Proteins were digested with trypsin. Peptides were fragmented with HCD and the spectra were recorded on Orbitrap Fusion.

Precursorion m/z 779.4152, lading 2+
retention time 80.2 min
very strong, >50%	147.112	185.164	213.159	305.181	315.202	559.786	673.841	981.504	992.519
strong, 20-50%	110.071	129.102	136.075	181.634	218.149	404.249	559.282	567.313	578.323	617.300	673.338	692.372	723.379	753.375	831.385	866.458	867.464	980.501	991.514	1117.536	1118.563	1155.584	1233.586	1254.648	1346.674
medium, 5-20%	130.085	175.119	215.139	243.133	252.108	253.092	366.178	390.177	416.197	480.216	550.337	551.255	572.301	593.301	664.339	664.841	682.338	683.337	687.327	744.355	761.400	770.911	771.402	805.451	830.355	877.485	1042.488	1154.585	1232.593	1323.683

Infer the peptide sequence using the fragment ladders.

The 2+ precursor at m/z 779.4152 corresponds to a neutral mass of 1556.816 Da.

Stepping through the y ions from the C-terminus, beginning from water plus a proton (19.018):
y1 147.112: +128.094 = K
y2 218.149: +71.037 = A
y3 305.181: +87.032 = S
y4 404.249: +99.068 = V
y5 567.313: +163.064 = Y
y6 682.338: +115.025 = D
y7 753.375: +71.037 = A
y8 866.458: +113.083 = L/I
y9 980.501: +114.043 = N
y11 1232.593: +252.092 = a gap that could be D + H
MH+ - last y ion: 325.23 = residues not identified by this step

b fragments, read from the N-terminus, starting with one proton (1.007):
b2 213.159: +212.152 = a gap that could be L/I + V
b 578.323: +365.164 = residues not identified by this step
b 692.372: +114.049 = N
b 805.451: +113.079 = L/I
b 991.514: +186.063 = a gap that could be W, or A + D, or E + G
b 1154.585: +163.071 = Y

Across the two ladders, b 213.159 to the complement of y 1232.593: 113.08 = L/I

Partial sequence: (212.152 Da)L(252.092 Da)NLADYVSAK. I and L are not distinguished.

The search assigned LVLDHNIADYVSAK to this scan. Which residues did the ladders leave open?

212.152 Da is LV, whose residues add up to 212.152.
252.092 Da is DH, whose residues add up to 252.086.
Calculated mass 1556.820 Da; observed 1556.816 Da.

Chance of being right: 99%
Explained peaks:
imm(H)	110.071
y1-H2O	129.102
y1-NH3	130.085
imm(Y)	136.075
y1	147.112
a2	185.164
b2	213.159
y2	218.149
int HN	252.108
int DH	253.092
y3	305.181
int LDH	366.178
y4	404.249
int LDHN	480.216
a5	550.337
y10²⁺	559.282
y5	567.313
b5	578.323
y12²⁺	673.338
y6	682.338
b6	692.372
y7	753.375
b7	805.451
y8	866.458
y9	980.501
b9	991.514
b10	1154.585
y11	1232.593